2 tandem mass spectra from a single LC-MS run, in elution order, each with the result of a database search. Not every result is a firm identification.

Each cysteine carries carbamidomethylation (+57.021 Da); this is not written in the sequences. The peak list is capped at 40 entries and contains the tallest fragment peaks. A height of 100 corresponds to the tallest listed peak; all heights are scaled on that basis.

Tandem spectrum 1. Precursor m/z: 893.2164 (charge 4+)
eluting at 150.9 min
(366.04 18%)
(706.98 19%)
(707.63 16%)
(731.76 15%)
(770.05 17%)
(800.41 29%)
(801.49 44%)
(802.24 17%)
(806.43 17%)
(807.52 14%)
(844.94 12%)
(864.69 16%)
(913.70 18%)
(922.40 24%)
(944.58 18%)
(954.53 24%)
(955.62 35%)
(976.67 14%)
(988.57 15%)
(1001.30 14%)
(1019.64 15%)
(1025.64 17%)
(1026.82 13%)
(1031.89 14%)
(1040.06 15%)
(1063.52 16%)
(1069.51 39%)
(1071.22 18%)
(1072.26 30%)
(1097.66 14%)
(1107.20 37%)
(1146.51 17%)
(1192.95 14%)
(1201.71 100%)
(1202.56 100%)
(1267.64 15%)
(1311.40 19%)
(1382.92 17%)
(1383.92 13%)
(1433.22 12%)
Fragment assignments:
  800.41 y7
  913.70 y8
  1040.06 y18++
  1201.71 y21++
  801.49 y21+++
  1267.64 y22++
  1382.92 y25++
  955.62 y26+++
  366.04 b3
  806.43 b7
  1071.22 b29+++
  922.40 y25+++ or a9
Assignment: DHIIEVVGSSMPLIGDHQDEDKQLIVELVVNK (0.85); something unlisted (0.15)
Mass error: -2.3 ppm

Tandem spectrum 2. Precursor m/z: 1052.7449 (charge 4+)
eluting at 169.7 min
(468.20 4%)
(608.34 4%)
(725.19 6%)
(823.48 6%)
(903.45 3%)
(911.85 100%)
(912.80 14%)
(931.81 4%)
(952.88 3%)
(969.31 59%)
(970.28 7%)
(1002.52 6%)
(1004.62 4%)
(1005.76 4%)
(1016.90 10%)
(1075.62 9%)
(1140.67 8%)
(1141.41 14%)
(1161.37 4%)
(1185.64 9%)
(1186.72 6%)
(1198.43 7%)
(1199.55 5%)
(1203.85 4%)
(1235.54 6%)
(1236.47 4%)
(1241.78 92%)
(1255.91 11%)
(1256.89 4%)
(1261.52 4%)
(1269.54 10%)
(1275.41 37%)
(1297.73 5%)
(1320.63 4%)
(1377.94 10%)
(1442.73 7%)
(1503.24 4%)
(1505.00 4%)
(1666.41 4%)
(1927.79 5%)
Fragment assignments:
  823.48 y7
  1297.73 y11
  911.85 y16++
  969.31 y17++
  1075.62 y19++
  1141.41 y20++
  1198.43 y21++
  1255.91 y22++
  1320.63 y23++
  1377.94 y24++
  1503.24 y26++
  1002.52 y26+++
  1275.41 y34+++
  1927.79 b18
  1269.54 y34-H2O+++
  468.20 b5-H2O
  1185.64 b12-H2O
  1241.78 y33+++ or b23++
  1186.72 b12-H2O 13C
Assignment: LGTITPDGADVYSYDEDDMVLDPN(deam)LAEHLSHFGIDMLK (0.75); something unlisted (0.25)

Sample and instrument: The sample originates from Bos taurus. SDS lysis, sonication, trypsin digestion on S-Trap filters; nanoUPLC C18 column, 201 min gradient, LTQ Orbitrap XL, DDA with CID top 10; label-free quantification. Sample details: material: brain cortex; health: healthy; treatment: aged (16-24 years). Proteins were proteolysed with trypsin. Fragmentation: CID. Expect fragment mass errors of up to 0.5 m/z.